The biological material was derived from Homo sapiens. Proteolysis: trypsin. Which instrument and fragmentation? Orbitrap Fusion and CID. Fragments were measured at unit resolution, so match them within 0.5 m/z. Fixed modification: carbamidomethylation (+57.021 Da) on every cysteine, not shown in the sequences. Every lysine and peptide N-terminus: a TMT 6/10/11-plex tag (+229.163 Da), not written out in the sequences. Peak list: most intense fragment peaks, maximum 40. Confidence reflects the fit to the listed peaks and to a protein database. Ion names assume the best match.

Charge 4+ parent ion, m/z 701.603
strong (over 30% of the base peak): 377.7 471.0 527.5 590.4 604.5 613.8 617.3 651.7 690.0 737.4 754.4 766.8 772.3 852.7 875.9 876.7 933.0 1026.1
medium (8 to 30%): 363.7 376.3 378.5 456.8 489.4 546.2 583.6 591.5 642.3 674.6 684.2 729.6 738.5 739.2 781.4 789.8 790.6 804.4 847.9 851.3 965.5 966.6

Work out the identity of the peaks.
376.3	y1
377.7	b5^2
471.0	b6^2
489.4	y2
527.5	b7^2
546.2	b3
590.4	y3
591.5	y3 M+1
613.8	b14^3 or b9^2
617.3	b4
651.7	b15^3
690.0	b16^3
729.6	y16^3
737.4	y4
738.5	y4 M+1
754.4	b5
772.3	b18^3
789.8	y11^2
847.9	y12^2
851.3	b13^2
852.7	y5
875.9	y13^2
933.0	y14^2
965.5	y6

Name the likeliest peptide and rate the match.
GMQAHWIGDCVGCHLDFTLK
Reliability: almost certain
Also possible: none

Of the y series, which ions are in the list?
y1, y2, y3, y4, y5, y6, y11, y12, y13, y14 and y16.

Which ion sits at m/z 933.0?
Identity of m/z 933.0: y14^2 - the last 14 residues (IGDCVGCHLDFTLK), charge 2+.

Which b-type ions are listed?
b3, b4, b5, b6, b7, b13, b15, b16 and b18.